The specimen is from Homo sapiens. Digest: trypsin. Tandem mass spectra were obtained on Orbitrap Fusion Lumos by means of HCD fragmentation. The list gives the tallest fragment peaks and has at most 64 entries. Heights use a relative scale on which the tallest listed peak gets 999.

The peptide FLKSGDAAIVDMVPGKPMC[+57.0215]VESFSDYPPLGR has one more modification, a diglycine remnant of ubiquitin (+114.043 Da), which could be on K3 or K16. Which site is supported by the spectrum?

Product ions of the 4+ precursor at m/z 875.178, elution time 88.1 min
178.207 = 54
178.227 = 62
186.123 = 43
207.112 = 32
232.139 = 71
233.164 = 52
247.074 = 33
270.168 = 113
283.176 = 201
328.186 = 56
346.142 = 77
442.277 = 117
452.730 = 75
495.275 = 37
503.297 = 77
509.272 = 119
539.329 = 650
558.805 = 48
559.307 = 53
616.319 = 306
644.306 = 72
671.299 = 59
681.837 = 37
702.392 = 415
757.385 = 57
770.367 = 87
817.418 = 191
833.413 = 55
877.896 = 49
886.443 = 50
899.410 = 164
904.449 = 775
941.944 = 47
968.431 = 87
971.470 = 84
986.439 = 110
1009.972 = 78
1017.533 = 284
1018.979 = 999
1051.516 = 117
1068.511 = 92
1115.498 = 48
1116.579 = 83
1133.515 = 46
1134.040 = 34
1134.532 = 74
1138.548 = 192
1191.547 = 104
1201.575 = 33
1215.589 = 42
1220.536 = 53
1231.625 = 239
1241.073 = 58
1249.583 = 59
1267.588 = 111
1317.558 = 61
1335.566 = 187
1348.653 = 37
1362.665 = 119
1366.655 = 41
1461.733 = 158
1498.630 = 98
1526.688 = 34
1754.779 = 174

Modified at K3: FLK[+114.0429]SGDAAIVDMVPGKPMC[+57.0215]VESFSDYPPLGR. A fit to b_11++ at 616.319, b_9 at 1017.533 and b_13 at 1461.733 is obtained with K3 and not with K16.

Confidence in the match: very strong, 99%
Identified fragments:
* 232.139 = y_2
* 442.277 = y_4
* 539.329 = y_5
* 270.168 = y_5++
* 702.392 = y_6
* 817.418 = y_7
* 1051.516 = y_9
* 1138.548 = y_10
* 1267.588 = y_11
* 1366.655 = y_12
* 1526.688 = y_13
* 1754.779 = y_15
* 877.896 = y_15++
* 941.944 = y_16++
* 1018.979 = y_18++
* 1068.511 = y_19++
* 1134.040 = y_20++
* 1191.547 = y_21++
* 1241.073 = y_22++
* 503.297 = b_3
* 833.413 = b_7
* 904.449 = b_8
* 452.730 = b_8++
* 1017.533 = b_9
* 509.272 = b_9++
* 558.805 = b_10++
* 1231.625 = b_11
* 616.319 = b_11++
* 1362.665 = b_12
* 681.837 = b_12++
* 1461.733 = b_13
* 1249.583 = y_11-H2O
* 1348.653 = y_12-H2O
* 1009.972 = y_18-H2O++
* 886.443 = b_8-H2O
* 1215.589 = b_22-NH3++
* 233.164 = a_2
* 186.123 = GK internal
* 247.074 = DM internal
* 283.176 = PGK internal
* 328.186 = IVD internal
* 346.142 = VDM internal
* 671.299 = PGKPMC[+57.0215] internal
* 559.307 = b_10++ isotope